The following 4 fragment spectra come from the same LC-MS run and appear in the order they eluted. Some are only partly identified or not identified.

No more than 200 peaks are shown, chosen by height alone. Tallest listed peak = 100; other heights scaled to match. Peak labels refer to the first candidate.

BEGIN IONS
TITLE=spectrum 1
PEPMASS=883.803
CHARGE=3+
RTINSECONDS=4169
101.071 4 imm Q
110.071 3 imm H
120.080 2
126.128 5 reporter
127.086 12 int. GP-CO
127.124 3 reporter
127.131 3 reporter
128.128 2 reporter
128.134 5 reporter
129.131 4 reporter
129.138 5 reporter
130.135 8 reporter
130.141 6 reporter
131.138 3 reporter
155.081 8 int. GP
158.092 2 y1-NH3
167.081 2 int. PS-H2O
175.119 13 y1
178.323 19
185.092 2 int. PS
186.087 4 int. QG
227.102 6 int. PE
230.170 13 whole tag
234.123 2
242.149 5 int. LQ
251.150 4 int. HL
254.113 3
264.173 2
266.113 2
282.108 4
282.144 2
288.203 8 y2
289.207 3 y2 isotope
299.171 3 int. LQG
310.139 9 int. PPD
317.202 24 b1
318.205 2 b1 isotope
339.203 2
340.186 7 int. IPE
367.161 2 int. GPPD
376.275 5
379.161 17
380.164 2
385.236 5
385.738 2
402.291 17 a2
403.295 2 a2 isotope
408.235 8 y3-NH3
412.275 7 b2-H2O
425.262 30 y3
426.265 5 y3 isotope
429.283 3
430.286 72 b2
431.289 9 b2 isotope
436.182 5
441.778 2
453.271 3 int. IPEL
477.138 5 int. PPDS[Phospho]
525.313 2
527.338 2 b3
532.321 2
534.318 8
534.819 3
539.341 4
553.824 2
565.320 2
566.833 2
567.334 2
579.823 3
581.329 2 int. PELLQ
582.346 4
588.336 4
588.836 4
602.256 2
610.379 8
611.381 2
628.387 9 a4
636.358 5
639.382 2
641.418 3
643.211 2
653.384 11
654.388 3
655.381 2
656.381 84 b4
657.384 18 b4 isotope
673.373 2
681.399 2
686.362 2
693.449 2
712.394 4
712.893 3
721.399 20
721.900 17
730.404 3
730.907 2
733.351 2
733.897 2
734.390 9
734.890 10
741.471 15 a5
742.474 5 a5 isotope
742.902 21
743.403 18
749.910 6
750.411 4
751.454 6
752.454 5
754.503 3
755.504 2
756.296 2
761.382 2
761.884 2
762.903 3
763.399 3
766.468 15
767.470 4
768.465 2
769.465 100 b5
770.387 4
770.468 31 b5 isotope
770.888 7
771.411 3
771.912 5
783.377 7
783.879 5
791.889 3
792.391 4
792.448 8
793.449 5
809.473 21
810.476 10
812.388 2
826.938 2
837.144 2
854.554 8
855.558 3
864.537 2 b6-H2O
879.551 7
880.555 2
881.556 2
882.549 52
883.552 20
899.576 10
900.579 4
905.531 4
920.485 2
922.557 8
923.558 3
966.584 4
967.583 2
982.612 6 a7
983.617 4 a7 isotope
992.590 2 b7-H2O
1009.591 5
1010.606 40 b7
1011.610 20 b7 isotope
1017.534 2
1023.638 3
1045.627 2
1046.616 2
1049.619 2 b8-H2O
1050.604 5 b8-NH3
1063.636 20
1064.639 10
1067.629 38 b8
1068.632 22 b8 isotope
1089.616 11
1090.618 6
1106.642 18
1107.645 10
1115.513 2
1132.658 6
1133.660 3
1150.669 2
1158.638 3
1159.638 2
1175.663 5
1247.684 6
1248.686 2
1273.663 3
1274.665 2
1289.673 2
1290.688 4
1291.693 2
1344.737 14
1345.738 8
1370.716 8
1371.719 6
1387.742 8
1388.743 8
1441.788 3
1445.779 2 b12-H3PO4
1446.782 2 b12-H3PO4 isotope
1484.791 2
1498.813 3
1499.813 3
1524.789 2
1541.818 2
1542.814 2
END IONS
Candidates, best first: {"[TMT6plex]-SIPELLQGPPDS[Phospho]PSLGVARHLR as its M+1 isotope": "70%", "[TMT6plex]-SIPELLQGPPDSPS[Phospho]LGVARHLR as its M+1 isotope": "25%"}

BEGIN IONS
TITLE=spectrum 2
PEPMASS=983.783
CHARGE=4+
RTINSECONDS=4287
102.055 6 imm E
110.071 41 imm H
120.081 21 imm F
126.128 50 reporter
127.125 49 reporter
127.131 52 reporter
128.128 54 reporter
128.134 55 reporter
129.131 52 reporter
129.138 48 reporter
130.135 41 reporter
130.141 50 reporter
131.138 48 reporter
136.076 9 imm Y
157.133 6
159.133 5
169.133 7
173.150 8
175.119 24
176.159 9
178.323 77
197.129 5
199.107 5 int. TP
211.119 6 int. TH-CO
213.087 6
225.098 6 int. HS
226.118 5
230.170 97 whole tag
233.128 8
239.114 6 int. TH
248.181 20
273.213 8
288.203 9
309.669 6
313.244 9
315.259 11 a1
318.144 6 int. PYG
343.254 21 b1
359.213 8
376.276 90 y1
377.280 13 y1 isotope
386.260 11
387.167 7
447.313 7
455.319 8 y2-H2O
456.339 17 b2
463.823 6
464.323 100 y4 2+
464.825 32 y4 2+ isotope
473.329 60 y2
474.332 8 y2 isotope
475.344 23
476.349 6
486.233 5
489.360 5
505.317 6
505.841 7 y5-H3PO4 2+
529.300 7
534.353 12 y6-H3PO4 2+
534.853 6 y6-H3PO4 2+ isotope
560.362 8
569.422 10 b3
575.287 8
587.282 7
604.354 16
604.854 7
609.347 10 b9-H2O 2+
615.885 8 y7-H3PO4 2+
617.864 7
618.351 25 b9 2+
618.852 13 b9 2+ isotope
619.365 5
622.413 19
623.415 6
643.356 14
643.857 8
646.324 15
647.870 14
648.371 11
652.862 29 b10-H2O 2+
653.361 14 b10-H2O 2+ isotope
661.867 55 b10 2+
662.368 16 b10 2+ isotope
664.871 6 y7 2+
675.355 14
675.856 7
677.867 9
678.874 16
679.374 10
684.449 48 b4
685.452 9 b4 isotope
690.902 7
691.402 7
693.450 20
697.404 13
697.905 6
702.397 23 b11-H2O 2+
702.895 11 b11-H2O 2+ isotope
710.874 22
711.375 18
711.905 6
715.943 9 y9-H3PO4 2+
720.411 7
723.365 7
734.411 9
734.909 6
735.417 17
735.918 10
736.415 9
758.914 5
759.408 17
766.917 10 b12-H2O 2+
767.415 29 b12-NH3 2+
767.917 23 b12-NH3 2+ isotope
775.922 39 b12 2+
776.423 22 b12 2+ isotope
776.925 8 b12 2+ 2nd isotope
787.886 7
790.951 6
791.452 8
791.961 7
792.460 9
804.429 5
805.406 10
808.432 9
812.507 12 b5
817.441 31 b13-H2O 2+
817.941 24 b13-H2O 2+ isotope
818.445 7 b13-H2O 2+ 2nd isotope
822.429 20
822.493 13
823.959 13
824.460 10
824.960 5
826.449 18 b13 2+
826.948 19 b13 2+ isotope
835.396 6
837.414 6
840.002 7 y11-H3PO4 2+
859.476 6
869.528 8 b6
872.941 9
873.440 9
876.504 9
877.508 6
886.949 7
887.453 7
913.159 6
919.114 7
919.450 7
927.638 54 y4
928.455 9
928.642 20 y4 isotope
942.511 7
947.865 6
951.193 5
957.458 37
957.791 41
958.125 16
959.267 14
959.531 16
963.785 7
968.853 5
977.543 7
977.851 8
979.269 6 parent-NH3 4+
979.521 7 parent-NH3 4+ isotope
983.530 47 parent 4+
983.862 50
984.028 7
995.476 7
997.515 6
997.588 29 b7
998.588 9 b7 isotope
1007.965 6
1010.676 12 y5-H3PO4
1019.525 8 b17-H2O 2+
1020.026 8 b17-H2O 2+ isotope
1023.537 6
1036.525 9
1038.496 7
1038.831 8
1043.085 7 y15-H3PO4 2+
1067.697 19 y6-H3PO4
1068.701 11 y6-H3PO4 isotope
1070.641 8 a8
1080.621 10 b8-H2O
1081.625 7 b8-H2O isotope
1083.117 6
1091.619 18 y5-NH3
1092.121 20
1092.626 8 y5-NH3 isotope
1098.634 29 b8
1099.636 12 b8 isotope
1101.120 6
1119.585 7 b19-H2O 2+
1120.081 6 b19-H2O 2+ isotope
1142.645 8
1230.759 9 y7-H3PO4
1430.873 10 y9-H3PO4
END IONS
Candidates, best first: {"[TMT6plex]-ILLDQGQTHSVETPYGSVTFTVYGT[Phospho]PK[TMT6plex]PK[TMT6plex] as its M+1 isotope": "99%"}

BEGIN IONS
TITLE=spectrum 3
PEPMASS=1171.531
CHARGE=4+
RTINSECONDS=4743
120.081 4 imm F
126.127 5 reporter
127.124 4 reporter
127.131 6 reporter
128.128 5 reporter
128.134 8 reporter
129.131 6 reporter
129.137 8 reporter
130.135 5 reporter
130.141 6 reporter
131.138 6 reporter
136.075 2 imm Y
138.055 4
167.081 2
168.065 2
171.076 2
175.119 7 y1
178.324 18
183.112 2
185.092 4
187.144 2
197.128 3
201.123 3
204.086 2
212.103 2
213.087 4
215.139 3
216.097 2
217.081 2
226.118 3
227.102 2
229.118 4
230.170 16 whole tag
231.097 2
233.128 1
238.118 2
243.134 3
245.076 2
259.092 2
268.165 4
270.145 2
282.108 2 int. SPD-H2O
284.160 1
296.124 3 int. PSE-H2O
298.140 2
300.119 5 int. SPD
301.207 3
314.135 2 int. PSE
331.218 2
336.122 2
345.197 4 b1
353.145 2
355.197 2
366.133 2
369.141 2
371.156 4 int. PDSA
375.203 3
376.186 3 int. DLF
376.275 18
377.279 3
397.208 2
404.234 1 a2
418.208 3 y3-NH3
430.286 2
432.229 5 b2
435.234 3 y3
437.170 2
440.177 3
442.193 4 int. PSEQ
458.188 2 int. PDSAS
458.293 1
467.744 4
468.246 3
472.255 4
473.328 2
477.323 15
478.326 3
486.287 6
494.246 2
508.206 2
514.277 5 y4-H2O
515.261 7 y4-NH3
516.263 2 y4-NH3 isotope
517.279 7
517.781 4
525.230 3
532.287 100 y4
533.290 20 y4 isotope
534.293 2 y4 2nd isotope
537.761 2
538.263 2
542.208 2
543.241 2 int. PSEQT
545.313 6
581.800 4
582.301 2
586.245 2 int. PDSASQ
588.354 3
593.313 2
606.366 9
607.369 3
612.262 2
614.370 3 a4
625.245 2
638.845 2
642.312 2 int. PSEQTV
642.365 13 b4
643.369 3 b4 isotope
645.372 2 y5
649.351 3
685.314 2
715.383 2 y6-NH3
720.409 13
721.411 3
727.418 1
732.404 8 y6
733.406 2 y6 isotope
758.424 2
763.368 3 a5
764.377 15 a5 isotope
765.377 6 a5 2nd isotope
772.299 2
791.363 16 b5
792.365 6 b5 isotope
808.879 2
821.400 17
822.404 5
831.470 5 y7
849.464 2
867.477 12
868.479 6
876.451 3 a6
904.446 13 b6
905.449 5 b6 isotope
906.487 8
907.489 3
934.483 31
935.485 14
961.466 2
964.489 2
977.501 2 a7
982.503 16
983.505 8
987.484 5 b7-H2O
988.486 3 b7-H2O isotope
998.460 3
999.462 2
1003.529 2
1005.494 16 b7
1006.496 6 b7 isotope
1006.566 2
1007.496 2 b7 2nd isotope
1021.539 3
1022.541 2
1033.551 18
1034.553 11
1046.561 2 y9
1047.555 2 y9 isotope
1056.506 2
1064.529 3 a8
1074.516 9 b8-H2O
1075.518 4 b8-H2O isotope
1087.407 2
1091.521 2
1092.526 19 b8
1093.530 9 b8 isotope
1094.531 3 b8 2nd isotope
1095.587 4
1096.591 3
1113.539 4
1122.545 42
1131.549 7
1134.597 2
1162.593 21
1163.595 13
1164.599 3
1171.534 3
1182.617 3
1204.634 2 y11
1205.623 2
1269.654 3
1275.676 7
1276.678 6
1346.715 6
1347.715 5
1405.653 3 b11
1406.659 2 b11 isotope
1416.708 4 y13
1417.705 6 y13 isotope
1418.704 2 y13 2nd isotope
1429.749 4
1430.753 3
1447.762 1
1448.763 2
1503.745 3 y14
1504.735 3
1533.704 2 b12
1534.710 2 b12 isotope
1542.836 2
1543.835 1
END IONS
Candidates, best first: {"[TMT6plex]-DSPLC[Methylthio]LTSPSEQTVLS[Phospho]DEDTEEADLFSPDSASQVSIPPYR as its M+2 isotope": "25%", "[TMT6plex]-DSPLC[Methylthio]LTSPSEQTVLSDEDTEEADLFS[Phospho]PDSASQVSIPPYR as its M+2 isotope": "20%", "[TMT6plex]-DSPLC[Methylthio]LTSPSEQT[Phospho]VLSDEDTEEADLFSPDSASQVSIPPYR as its M+2 isotope": "20%", "[TMT6plex]-DSPLC[Methylthio]LTSPSEQTVLSDEDT[Phospho]EEADLFSPDSASQVSIPPYR as its M+2 isotope": "15%"}

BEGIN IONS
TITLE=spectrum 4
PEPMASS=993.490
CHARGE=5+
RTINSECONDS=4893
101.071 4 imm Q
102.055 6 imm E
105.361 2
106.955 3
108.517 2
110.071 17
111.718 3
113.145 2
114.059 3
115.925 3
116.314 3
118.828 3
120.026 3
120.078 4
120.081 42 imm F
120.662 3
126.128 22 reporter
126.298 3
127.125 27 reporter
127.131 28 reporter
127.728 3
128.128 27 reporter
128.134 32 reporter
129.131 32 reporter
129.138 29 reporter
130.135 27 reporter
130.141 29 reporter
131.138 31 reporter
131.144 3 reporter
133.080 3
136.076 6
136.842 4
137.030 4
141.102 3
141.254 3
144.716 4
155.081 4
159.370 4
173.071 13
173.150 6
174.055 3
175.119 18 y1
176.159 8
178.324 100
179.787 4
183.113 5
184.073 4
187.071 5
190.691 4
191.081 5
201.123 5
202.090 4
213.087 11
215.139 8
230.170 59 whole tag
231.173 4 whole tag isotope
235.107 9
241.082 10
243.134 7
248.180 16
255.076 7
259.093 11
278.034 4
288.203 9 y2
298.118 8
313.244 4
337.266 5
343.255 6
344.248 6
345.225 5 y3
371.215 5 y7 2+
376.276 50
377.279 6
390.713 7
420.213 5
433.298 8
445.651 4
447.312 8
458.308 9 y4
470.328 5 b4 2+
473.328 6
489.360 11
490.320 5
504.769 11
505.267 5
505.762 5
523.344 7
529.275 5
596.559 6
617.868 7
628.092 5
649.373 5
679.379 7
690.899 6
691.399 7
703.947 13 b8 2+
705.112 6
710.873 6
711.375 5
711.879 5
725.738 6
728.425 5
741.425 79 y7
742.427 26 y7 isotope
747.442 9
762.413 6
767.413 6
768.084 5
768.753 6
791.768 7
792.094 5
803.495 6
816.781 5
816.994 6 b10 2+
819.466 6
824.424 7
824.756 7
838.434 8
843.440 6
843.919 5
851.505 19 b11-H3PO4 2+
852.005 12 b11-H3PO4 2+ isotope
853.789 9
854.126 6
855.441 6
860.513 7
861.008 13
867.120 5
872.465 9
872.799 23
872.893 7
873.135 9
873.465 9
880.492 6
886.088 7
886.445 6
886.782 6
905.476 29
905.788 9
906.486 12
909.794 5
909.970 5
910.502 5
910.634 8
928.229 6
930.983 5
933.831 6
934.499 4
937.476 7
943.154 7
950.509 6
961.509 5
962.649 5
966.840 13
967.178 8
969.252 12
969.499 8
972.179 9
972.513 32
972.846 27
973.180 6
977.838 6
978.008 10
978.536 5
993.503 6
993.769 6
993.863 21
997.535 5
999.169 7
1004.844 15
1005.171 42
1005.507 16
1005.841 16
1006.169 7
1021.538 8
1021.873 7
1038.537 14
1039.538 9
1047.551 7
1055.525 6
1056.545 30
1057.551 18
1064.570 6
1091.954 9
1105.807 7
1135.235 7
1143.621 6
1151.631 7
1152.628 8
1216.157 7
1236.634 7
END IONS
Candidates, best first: {"[TMT6plex]-RVPK[TMT6plex]PIEQPES[Phospho]PGS[Phospho]ETEAGQGLADFLEEAAWPWPGELGLR as its M+1 isotope": "35%", "[TMT6plex]-RVPK[TMT6plex]PIEQPES[Phospho]PGSET[Phospho]EAGQGLADFLEEAAWPWPGELGLR as its M+1 isotope": "20%"}

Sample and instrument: Organism of origin: Mus musculus. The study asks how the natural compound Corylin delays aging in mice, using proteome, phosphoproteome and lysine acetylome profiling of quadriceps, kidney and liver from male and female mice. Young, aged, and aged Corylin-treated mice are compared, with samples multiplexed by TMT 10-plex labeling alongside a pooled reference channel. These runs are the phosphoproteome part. The sample: strain: C57BL/6J; material: quadriceps muscle; extract: TiO2 phosphopeptide enrichment (acetyl-lysine flow-through); sex: male; mixed groups: young, aged, aged + Corylin, pooled reference. The peptides come from proteins digested with trypsin. Measurements were performed with Orbitrap Fusion Lumos as the instrument.